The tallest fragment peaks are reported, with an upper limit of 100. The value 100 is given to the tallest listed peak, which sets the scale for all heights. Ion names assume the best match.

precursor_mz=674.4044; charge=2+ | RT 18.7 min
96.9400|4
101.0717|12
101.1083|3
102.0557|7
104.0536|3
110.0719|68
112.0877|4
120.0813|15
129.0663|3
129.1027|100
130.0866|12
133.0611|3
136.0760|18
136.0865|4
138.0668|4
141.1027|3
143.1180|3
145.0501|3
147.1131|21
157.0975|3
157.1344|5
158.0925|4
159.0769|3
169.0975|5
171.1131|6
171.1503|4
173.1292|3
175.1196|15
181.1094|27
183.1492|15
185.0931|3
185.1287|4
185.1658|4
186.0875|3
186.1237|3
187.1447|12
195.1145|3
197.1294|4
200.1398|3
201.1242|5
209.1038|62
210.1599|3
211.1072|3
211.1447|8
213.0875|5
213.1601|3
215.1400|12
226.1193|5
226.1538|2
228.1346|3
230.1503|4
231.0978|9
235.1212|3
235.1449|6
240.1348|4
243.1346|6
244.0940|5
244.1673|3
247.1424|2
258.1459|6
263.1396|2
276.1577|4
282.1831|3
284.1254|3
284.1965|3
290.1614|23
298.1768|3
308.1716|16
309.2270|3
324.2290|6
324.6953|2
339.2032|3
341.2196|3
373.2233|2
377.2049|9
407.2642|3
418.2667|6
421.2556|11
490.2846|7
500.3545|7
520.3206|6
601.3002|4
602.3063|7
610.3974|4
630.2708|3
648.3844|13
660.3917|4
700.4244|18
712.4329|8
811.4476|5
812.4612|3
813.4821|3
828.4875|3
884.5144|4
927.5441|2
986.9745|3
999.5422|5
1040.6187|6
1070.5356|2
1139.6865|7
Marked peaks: {"y1 +K": 147.11, "y2 +E": 276.16, "y3 +T": 377.20, "y4 +L": 490.28, "y6 +PL": 700.42, "y7 +Q": 828.49, "y8 +V": 927.54, "y9 +L": 1040.62, "y10 +V": 1139.69, "b2 +HA": 209.10, "b3 +V": 308.17, "b4 +L": 421.26, "b5 +V": 520.32, "b6 +Q": 648.38, "b6^2+": 324.70, "b7^2+ +P": 373.22, "y1-H2O": 129.10, "y1-NH3": 130.09, "y2-H2O": 258.15, "y7-NH3": 811.45, "b3-H2O": 290.16, "a2": 181.11, "AV-CO internal": 143.12, "AV internal": 171.11, "PL-CO internal": 183.15, "VL-CO internal": 185.17, "LT-CO internal": 187.14, "LT-H2O internal": 197.13, "VQ-CO internal": 200.14, "PL internal": 211.14, "TE-H2O internal": 213.09, "VL internal": 213.16, "LT internal": 215.14, "QP internal": 226.12, "VQ internal": 228.13, "TE internal": 231.10, "AVL internal": 284.20, "PLL internal": 324.23, "QPL internal": 339.20, "LVQ internal": 341.22, "immonium Q": 101.07, "immonium K": 101.11, "immonium E": 102.06, "immonium H": 110.07}
Rank 1: HAVLVQPLLTEK
Posterior probability: 99%
Monoisotopic mass: 1346.7922 Da
Explained intensity: 69%
Protein's organism: Nitrospira moscoviensis
Order taken from the database: H1-A2

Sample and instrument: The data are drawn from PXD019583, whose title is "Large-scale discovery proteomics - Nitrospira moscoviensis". Source organism: Nitrospira moscoviensis. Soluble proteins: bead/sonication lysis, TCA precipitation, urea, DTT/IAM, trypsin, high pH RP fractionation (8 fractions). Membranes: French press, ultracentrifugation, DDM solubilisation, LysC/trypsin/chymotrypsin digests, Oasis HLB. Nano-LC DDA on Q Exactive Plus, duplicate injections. Conditions of this sample: strain: M-1; genome: NZ_CP011801.1; material: cells; medium: NOB mineral salts medium with nitrite; setting: membrane bioreactor, steady state; extract: membrane protein fraction (DDM solubilised). Proteolysis was carried out with trypsin.